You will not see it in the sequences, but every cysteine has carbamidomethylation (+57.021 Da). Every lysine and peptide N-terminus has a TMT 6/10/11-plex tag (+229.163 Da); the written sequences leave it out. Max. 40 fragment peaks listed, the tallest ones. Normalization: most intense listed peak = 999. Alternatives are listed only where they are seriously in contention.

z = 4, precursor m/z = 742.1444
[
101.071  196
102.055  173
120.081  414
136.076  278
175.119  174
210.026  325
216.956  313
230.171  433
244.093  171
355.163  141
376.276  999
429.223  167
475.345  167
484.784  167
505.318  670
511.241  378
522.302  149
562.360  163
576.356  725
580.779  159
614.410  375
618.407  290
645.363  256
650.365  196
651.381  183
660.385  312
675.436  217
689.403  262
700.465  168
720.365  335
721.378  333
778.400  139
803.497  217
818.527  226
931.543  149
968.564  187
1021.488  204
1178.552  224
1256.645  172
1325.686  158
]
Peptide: GNMITESSEVVAVCQSLQQVAEK (0.90)
Formula: C119[13C]8H215N31[15N]2O43S2
Explained intensity: 39%
Order taken from the database: G1-I4, T5-E9, V10-L17
Assignments: 376.276 [y1]; 576.356 [y3]; 505.318 [y2]; 230.171 [cleaved tag]; 645.363 [b4]; 1178.552 [b9]; 675.436 [y4]; 803.497 [y5]; 101.071 [immonium Q]; 102.055 [immonium E]; 931.543 [y6]

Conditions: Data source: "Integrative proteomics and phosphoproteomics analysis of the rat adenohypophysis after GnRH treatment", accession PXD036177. Taxon: Rattus norvegicus. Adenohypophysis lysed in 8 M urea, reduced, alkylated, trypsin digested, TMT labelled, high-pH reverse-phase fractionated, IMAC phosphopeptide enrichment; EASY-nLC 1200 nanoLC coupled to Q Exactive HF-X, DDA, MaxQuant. Conditions of this sample: material: adenohypophysis; multiplexed conditions: negative control and GnRH (gonadorelin) treated. Protease: trypsin. Fragmentation: HCD.